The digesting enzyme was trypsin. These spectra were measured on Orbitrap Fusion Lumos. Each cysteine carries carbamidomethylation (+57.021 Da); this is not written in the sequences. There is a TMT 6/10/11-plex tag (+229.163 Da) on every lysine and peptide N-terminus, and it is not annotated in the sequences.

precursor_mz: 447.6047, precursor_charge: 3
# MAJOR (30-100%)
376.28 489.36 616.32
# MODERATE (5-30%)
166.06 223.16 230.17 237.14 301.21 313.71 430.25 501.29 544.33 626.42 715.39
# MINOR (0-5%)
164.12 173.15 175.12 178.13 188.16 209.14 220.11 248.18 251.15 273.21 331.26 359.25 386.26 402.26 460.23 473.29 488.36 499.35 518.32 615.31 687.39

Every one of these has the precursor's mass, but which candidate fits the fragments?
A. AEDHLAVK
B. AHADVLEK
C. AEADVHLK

Final answer: C, AEADVHLK. In terms of matched b and y ions, the counts are 3 for A, 2 for B and 9 for C.

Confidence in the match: 99%
Labelled peaks: 616.32 (b4+); 489.36 (y2+); 376.28 (y1+); 230.17 (tag ion); 430.25 (b2+); 313.71 (y3++); 715.39 (b5+); 501.29 (b3+); 237.14 (VH internal); 223.16 (HL-CO internal); 301.21 (b1+); 626.42 (y3+); 687.39 (a5+); 251.15 (HL internal); 402.26 (a2+); 273.21 (a1+); 209.14 (VH-CO internal); 473.29 (a3+); 359.25 (y1-NH3+)